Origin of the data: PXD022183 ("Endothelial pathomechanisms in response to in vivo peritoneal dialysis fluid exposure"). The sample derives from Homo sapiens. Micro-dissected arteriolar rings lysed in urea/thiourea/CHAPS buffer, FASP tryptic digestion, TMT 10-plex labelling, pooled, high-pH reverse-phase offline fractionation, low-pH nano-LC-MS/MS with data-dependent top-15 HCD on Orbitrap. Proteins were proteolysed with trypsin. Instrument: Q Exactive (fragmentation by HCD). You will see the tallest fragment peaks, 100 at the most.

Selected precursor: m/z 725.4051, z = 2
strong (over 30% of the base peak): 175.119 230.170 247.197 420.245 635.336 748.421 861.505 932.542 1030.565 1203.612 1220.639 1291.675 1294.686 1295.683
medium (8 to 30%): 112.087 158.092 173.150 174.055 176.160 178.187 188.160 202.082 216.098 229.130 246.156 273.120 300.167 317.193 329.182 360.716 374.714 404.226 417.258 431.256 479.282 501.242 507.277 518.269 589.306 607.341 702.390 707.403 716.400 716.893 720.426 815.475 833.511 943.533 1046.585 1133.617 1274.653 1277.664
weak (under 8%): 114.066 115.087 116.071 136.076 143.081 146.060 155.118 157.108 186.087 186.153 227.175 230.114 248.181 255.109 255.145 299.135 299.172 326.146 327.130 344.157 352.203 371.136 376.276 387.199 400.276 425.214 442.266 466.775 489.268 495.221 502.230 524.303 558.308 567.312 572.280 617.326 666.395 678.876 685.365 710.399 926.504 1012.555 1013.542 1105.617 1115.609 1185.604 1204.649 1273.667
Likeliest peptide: (+229.16)-W(+3.99)SQLLANSAAR, probability 0.90
Elemental formula: C60[13C]4H105N18[15N]O19
Error: +1.2 ppm
Explained intensity: 61%
Source protein: Spectrin alpha chain, non-erythrocytic 1 (SPTAN1, Q13813)
Protein positions: 2065-2075
Neutral mass: 1448.796 Da
Order not fixed by the main ion series: none
Peak annotations:
175.119 → y1
246.156 → y2
317.193 → y3
404.226 → y4
518.269 → y5
589.306 → y6
702.390 → y7
815.475 → y8
943.533 → y9
1030.565 → y10
420.245 → b1
507.277 → b2
635.336 → b3
748.421 → b4
861.505 → b5
932.542 → b6
1046.585 → b7
1133.617 → b8
1204.649 → b9
157.108 → y1-H2O
158.092 → y1-NH3
229.130 → y2-NH3
300.167 → y3-NH3
387.199 → y4-NH3
501.242 → y5-NH3
572.280 → y6-NH3
685.365 → y7-NH3
926.504 → y9-NH3
1012.555 → y10-H2O
1013.542 → y10-NH3
489.268 → b2-H2O
617.326 → b3-H2O
1115.609 → b8-H2O
479.282 → a2
607.341 → a3
720.426 → a4
833.511 → a5
1105.617 → a8
716.400 → p-H2O^2+
716.893 → p-NH3^2+
115.087 → AA-CO internal
143.081 → AA internal
186.087 → AN internal
202.082 → NS internal
216.098 → SQ internal
227.175 → LL internal
230.114 → SAA internal
255.109 → ANS-H2O internal
273.120 → ANS internal
299.172 → LAN internal
329.182 → SQL internal
344.157 → ANSA internal
442.266 → SQLL internal
112.087 → immonium R-NH3
230.170 → intact tag